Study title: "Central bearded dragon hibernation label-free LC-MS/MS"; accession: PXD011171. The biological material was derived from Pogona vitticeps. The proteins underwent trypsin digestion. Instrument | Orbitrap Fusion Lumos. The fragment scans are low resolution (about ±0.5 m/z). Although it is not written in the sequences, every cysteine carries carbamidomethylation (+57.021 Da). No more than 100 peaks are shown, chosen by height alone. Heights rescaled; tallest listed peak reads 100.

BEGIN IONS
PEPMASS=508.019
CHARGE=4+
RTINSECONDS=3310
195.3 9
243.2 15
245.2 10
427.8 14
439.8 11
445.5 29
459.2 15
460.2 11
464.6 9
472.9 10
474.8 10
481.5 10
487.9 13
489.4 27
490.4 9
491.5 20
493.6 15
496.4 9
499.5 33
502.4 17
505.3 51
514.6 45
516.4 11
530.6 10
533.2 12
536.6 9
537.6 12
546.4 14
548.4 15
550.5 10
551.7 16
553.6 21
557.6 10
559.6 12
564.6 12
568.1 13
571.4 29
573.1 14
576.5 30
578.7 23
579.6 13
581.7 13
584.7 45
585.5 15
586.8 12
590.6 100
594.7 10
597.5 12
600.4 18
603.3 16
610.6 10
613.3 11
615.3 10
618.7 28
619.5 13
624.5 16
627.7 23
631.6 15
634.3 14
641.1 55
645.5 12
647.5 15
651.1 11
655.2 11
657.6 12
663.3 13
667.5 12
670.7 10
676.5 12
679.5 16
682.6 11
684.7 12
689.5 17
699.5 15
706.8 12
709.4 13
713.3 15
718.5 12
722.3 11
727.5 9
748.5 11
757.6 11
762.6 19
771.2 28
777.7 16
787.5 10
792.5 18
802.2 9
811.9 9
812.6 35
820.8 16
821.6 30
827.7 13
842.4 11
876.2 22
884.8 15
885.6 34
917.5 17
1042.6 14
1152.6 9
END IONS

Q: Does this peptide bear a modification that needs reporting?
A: No, none to report.

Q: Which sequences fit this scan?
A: KSMAARGNLIHTPYLDEL 98%

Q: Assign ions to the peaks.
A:
590.6 → b11++ or b16+++
641.1 → b12++
514.6 → y13+++ or b14+++
771.2 → y13++ or b14++
489.4 → y4 or b5
689.5 → b13++
1042.6 → b10
827.7 → b15++
645.5 → b6
245.2 → b5++

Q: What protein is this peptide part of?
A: Cytochrome b-c1 complex subunit 2, mitochondrial (UQCRC2, A0A6J0U360), residues 440 to 457.